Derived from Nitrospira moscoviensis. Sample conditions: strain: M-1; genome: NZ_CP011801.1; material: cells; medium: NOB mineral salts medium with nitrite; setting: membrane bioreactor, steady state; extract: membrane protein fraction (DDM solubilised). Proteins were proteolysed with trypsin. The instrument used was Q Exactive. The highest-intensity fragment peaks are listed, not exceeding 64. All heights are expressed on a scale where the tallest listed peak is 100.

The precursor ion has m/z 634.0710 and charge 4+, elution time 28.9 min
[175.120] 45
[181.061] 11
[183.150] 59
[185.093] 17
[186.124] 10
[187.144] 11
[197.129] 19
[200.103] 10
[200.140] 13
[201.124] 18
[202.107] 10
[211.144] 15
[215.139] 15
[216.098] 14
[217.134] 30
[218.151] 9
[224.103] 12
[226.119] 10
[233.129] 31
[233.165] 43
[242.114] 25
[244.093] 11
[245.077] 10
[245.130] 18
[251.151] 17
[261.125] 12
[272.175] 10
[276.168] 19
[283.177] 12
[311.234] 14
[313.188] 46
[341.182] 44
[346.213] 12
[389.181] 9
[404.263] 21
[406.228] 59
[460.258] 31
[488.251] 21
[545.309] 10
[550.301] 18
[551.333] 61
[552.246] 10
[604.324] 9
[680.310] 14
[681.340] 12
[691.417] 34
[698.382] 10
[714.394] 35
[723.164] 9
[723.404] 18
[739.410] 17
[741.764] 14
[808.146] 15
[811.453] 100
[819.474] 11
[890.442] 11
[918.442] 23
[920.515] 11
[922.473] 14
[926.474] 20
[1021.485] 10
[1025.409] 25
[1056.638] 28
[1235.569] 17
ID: FPSGVPIPTHTDQMVDPYFKTR
ID confidence: high
Alternatives: n/a
Mods: none | Molecular formula: C116H173N29O33S | Monoisotopic mass: 2532.2471 Da | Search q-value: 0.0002 | Protein match: Putative Carboxymethylenebutenolidase (NITMOv2_2241, A0A0K2GDG4) | Position in protein: 21-42 | Species: Nitrospira moscoviensis | Neutral mass: 2532.255 Da | Order not shown by the fragments: F1-P2, S3-G4, P6-I7, P8-V15
Peak labels: y1 at 175.120; a2 at 217.134; int PSG-H2O at 224.103; int PSG at 242.114; b2 at 245.130; y2 at 276.168; int PSGV at 341.182; b4 at 389.181; y3 at 404.263; y6^2 at 406.228; a5 at 460.258; b5 at 488.251; y4 at 551.333; int PTHTD at 552.246; b7 at 698.382; y5 at 714.394; y6 at 811.453; y15^2 at 918.442; y7 at 926.474